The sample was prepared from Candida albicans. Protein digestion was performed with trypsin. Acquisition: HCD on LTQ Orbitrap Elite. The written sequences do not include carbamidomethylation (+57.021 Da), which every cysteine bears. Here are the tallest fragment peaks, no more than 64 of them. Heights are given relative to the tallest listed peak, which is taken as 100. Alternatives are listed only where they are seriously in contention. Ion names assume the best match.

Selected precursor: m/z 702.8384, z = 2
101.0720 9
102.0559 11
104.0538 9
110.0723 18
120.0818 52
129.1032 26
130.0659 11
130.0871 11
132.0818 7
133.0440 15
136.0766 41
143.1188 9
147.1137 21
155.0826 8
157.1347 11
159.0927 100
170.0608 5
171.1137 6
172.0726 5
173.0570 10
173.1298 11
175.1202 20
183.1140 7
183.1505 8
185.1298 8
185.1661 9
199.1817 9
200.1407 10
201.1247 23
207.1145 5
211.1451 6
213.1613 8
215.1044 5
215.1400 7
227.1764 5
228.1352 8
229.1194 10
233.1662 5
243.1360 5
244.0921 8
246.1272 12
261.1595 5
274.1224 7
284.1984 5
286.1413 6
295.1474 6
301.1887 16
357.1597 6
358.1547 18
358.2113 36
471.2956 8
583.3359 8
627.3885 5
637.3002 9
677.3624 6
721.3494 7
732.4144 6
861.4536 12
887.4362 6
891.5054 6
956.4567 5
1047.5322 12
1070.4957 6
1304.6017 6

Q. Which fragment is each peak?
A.
- y1+ +K, 147.1137
- y3+ +PG, 301.1887
- y4+ +G, 358.2113
- y5+ +I, 471.2956
- y7+ +NF, 732.4144
- y8+ +E, 861.4536
- y9+ +W, 1047.5322
- b2+ +NG, 172.0726
- b3+ +W, 358.1547
- y1-H2O+, 129.1032
- y1-NH3+, 130.0871
- Imm-E, 102.0559
- Imm-F, 120.0818
- Imm-W, 159.0927

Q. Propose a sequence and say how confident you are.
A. NGWWENFIGPGK
Conf.: 90%

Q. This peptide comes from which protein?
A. AB hydrolase-1 domain-containing protein (CAALFM_C111610CA, A0A1D8PFA3), residues 154 to 165.

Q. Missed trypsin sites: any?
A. Missed sites: 0.